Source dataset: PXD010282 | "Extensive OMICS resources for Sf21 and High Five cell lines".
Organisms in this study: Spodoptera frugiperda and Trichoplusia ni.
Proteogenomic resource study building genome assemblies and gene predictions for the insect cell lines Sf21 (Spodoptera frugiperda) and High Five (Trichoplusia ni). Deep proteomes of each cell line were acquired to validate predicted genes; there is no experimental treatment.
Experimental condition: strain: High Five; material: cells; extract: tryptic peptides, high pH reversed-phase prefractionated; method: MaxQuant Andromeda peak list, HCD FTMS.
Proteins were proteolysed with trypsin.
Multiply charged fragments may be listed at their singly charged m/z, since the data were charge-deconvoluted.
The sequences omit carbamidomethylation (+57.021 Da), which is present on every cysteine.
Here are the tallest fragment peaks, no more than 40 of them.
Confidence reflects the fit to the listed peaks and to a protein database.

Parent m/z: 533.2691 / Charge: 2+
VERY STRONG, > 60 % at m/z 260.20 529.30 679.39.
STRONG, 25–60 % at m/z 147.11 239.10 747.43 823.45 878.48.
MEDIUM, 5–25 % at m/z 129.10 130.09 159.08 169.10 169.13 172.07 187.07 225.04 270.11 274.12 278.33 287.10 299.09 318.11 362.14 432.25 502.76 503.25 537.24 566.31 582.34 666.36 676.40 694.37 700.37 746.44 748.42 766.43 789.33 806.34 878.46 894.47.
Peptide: [Carbamyl]-QDIHPGDLK (0.90)
Chemical formula: C45H72N14O16
Precursor error: -1.3 ppm
Matched intensity: 40%
Bonds covered: 7 of 8
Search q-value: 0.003
Organism: Trichoplusia ni
Order not fixed by the main ion series: G6-D7
Peak assignments: 129.10 (y1-H2O) | 130.09 (y1-NH3) | 147.11 (y1) | 172.07 (b1) | 260.20 (y2) | 270.11 (internal PGD) | 287.10 (b2) | 432.25 (y4) | 529.30 (y5) | 537.24 (b4) | 666.36 (y6) | 806.34 (b7) | 894.47 (y8)